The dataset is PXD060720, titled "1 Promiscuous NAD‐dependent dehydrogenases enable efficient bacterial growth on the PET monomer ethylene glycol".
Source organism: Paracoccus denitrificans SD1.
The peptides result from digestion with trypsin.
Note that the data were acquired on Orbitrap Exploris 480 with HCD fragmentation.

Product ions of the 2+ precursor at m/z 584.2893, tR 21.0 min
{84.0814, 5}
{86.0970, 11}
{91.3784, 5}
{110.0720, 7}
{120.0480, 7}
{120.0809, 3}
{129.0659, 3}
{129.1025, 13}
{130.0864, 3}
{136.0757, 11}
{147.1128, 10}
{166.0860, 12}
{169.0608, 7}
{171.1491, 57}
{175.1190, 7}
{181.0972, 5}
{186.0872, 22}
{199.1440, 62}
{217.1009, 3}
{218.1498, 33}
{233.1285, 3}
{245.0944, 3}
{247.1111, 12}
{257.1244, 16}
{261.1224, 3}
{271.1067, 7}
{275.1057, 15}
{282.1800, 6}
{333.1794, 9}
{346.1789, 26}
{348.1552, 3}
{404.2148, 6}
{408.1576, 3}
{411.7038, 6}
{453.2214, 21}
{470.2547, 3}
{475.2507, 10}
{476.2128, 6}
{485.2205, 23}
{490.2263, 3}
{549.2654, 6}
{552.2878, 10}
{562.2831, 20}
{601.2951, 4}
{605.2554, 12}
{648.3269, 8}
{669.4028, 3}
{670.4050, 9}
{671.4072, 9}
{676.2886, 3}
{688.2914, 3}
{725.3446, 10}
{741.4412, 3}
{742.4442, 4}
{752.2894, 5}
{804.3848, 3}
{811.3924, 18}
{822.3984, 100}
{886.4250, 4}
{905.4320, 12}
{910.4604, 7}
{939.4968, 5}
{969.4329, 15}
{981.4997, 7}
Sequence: VVM[Oxidation]PYSAADAK, 99%
Molecular formula: C51H82N12O17S
Monoisotopic mass: 1166.5642 Da
Intensity explained: 70%
Bond coverage: 9 of 10
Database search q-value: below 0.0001
Species: Paracoccus denitrificans
Measured neutral mass: 1166.564 Da
Matched peaks:
{84.0814, 5} "imm. K-NH3"
{86.0970, 11} "none"
{91.3784, 5} "none"
{110.0720, 7} "none"
{120.0480, 7} "none"
{120.0809, 3} "none"
{129.0659, 3} "none"
{129.1025, 13} "y1-H2O"
{130.0864, 3} "y1-NH3"
{136.0757, 11} "imm. Y"
{147.1128, 10} "y1"
{166.0860, 12} "none"
{169.0608, 7} "none"
{171.1491, 57} "a2"
{175.1190, 7} "none"
{181.0972, 5} "none"
{186.0872, 22} "none"
{199.1440, 62} "b2"
{217.1009, 3} "int M[Oxidation]P-CO"
{218.1498, 33} "y2"
{233.1285, 3} "int PY-CO"
{245.0944, 3} "int M[Oxidation]P"
{247.1111, 12} "int VM[Oxidation]"
{257.1244, 16} "none"
{261.1224, 3} "int PY"
{271.1067, 7} "none"
{275.1057, 15} "none"
{282.1800, 6} "b3-CH4SO"
{333.1794, 9} "y3"
{346.1789, 26} "b3"
{348.1552, 3} "int PYS"
{404.2148, 6} "y4"
{408.1576, 3} "int M[Oxidation]PY"
{411.7038, 6} "y8++"
{453.2214, 21} "y9-CH4SO++"
{470.2547, 3} "none"
{475.2507, 10} "y5"
{476.2128, 6} "y9-H2O++"
{485.2205, 23} "y9++"
{490.2263, 3} "int PYSAA"
{549.2654, 6} "none"
{552.2878, 10} "p-CH4SO++"
{562.2831, 20} "y6"
{601.2951, 4} "none"
{605.2554, 12} "int PYSAAD"
{648.3269, 8} "none"
{669.4028, 3} "none"
{670.4050, 9} "none"
{671.4072, 9} "none"
{676.2886, 3} "none"
{688.2914, 3} "none"
{725.3446, 10} "y7"
{741.4412, 3} "none"
{742.4442, 4} "none"
{752.2894, 5} "none"
{804.3848, 3} "y8-H2O"
{811.3924, 18} "none"
{822.3984, 100} "y8"
{886.4250, 4} "b9-CH4SO"
{905.4320, 12} "y9-CH4SO"
{910.4604, 7} "none"
{939.4968, 5} "none"
{969.4329, 15} "y9"
{981.4997, 7} "none"